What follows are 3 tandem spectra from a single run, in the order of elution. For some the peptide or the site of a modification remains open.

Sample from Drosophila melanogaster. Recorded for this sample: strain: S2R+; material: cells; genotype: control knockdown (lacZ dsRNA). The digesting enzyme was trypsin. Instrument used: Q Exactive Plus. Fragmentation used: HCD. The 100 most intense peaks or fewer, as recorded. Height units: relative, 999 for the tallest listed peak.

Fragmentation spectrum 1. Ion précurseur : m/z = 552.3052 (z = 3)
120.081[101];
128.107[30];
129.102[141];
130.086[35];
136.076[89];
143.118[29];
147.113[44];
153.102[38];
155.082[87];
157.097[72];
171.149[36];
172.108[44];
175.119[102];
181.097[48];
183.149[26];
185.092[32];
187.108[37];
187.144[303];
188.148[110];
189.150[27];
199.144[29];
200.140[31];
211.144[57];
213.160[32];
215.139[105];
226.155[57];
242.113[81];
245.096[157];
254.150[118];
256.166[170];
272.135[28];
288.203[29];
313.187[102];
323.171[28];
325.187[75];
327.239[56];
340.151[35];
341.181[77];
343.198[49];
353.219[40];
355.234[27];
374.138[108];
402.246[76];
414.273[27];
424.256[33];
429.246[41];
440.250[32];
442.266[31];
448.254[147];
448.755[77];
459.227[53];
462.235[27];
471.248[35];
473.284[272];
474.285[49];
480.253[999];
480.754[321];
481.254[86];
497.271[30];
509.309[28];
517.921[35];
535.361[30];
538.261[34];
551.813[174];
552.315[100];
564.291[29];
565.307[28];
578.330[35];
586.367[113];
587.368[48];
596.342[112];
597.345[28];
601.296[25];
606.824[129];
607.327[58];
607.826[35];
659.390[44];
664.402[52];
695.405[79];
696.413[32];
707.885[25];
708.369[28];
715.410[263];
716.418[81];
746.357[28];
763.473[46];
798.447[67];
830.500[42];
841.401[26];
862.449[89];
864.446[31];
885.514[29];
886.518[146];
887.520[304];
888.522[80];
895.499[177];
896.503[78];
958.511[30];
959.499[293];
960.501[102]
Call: VGVVSPGVPM(ox)EIALNR isolated at M+1
Confidence in the match: very strong
PTMs: oxidation on M10; Calculated monoisotopic mass: 1652.8920 Da; Precursor neutral mass: 1653.894 Da (M+1 peak)
Fragment matches: 129.10 a2, 155.08 internal PG, 157.10 b2, 171.15 internal VV-CO, 175.12 y1, 185.09 internal SP, 187.11 internal VS, 199.14 internal VV, 242.11 internal SPG, 245.10 internal PM(ox), 254.15 internal PGV, 256.17 b3, 272.14 y2-NH3, 327.24 a4, 341.18 internal VSPG, 343.20 internal GVVS, 355.23 b4, 374.14 internal PM(ox)E, 402.25 y3, 414.27 a5, 424.26 b5-H2O, 442.27 b5, 448.25 y8-CH4SO^2, 448.76 y8-CH4SO^2+i, 471.25 y8-H2O^2, 473.28 y4, 474.29 y4+i, 480.25 y8^2, 480.75 y8^2+i, 481.25 y8^2+2i, 578.33 b7-H2O, 586.37 y5, 587.37 y5+i, 596.34 b7, 597.35 b7+i, 606.82 y11^2, 607.33 y11^2+i, 607.83 y11^2+2i, 695.41 b8, 696.41 b8+i, 715.41 y6, 716.42 y6+i, 798.45 y7-CH4SO, 862.45 y7, 895.50 y8-CH4SO, 896.50 y8-CH4SO+i, 959.50 y8, 960.50 y8+i

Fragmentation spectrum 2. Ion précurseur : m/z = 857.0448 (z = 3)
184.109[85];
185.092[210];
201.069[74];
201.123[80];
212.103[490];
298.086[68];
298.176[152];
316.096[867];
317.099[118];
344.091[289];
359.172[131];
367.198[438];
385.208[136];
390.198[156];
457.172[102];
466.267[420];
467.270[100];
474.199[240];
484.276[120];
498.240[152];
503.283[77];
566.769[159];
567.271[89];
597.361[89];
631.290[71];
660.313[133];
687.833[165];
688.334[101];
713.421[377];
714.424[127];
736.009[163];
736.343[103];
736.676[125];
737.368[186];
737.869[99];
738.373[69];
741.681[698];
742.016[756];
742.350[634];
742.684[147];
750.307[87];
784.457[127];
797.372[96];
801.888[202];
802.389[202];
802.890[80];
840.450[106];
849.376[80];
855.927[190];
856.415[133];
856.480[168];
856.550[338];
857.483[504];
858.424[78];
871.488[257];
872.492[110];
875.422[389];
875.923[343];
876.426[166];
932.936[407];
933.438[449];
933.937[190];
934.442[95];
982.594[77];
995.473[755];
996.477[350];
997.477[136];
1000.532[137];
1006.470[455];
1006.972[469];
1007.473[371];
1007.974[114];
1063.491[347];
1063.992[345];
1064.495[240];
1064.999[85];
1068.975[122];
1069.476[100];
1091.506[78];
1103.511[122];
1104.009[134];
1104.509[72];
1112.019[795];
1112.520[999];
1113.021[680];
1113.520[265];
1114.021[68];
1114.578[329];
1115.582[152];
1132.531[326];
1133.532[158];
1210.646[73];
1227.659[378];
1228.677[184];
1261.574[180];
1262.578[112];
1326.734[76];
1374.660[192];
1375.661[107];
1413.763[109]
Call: DC(nem)PNFDFEVIEHPTHGSC(nem)IR isolated at M+3
Confidence in the match: very strong
PTMs: N-ethylmaleimide on C2 and N-ethylmaleimide on C18; Calculated monoisotopic mass: 2565.1053 Da; Source protein: Pyridoxal-dependent decarboxylase domain-containing protein 1 (Dmel\CG1486, Q9VRG8); Precursor neutral mass: 2568.113 Da (M+3 peak)
Fragment matches: 184.11 internal PN-CO, 212.10 internal PN, 316.10 a2, 317.10 a2+i, 344.09 b2, 359.17 internal PNF, 474.20 internal PNFD, 498.24 y8^2, 566.77 y9^2, 567.27 y9^2+i, 631.29 y10^2, 660.31 y5, 687.83 y11^2, 688.33 y11^2+i, 737.37 y12^2, 737.87 y12^2+i, 738.37 y12^2+2i, 741.68 y18^3, 742.02 y18^3+i, 742.35 y18^3+2i, 742.68 y18^3+3i, 750.31 internal PNFDFE, 797.37 y6, 801.89 y13^2, 802.39 y13^2+i, 802.89 y13^2+2i, 875.42 y14^2, 875.92 y14^2+i, 876.43 y14^2+2i, 932.94 y15^2, 933.44 y15^2+i, 933.94 y15^2+2i, 934.44 y15^2+3i, 995.47 y8, 996.48 y8+i, 997.48 y8+2i, 1006.47 y16^2, 1006.97 y16^2+i, 1007.47 y16^2+2i, 1007.97 y16^2+3i, 1063.49 y17^2, 1063.99 y17^2+i, 1064.50 y17^2+2i, 1065.00 y17^2+3i, 1103.51 y18-NH3^2, 1104.01 y18-NH3^2+i, 1104.51 y18-NH3^2+2i, 1112.02 y18^2, 1112.52 y18^2+i, 1113.02 y18^2+2i, 1113.52 y18^2+3i, 1132.53 y9, 1133.53 y9+i, 1261.57 y10, 1262.58 y10+i, 1374.66 y11, 1375.66 y11+i

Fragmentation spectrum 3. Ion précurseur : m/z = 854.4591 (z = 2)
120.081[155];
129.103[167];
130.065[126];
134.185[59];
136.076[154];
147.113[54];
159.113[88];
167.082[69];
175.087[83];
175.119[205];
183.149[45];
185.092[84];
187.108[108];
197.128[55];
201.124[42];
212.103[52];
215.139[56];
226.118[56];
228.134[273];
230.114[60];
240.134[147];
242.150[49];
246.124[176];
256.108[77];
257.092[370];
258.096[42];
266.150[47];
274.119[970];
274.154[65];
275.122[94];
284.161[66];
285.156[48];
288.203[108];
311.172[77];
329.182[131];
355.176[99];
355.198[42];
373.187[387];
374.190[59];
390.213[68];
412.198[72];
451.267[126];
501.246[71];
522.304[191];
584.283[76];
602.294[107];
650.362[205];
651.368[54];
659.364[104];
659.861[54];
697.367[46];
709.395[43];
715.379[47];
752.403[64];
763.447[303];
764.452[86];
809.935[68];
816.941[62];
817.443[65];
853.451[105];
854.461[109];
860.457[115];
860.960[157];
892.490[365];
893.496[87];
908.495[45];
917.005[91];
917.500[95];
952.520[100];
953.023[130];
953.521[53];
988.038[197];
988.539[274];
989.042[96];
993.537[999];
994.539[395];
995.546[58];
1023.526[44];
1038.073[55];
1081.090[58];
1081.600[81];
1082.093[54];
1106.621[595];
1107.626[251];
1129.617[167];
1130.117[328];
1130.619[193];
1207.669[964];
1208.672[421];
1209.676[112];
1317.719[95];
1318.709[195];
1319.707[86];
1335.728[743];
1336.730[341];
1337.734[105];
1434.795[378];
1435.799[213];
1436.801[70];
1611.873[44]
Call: AW(ox)VQTLTELQAYIR
Confidence in the match: moderate
Precursor neutral mass: 1706.904 Da
Fragment matches: 136.08 imm. Y, 175.12 y1, 197.13 internal TL-H2O, 212.10 internal QT-H2O, 215.14 internal TL, 228.13 internal VQ, 230.11 internal QT, 242.15 internal LQ, 246.12 a2, 256.11 b2-H2O, 274.12 b2, 275.12 b2+i, 288.20 y2, 311.17 internal VQT-H2O, 329.18 internal VQT, 355.18 b3-H2O, 373.19 b3, 374.19 b3+i, 451.27 y3, 501.25 b4, 522.30 y4, 584.28 b5-H2O, 602.29 b5, 650.36 y5, 651.37 y5+i, 659.36 y11-H2O^2, 659.86 y11-H2O^2+i, 697.37 b6-H2O, 709.40 y12-NH3^2, 715.38 b6, 763.45 y6, 764.45 y6+i, 809.94 y13-H2O^2, 854.46 precursor^2, 892.49 y7, 893.50 y7+i, 993.54 y8, 994.54 y8+i, 995.55 y8+2i, 1106.62 y9, 1107.63 y9+i, 1207.67 y10, 1208.67 y10+i, 1209.68 y10+2i, 1317.72 y11-H2O, 1318.71 y11-NH3, 1319.71 y11-NH3+i, 1335.73 y11, 1336.73 y11+i, 1337.73 y11+2i, 1434.80 y12, 1435.80 y12+i, 1436.80 y12+2i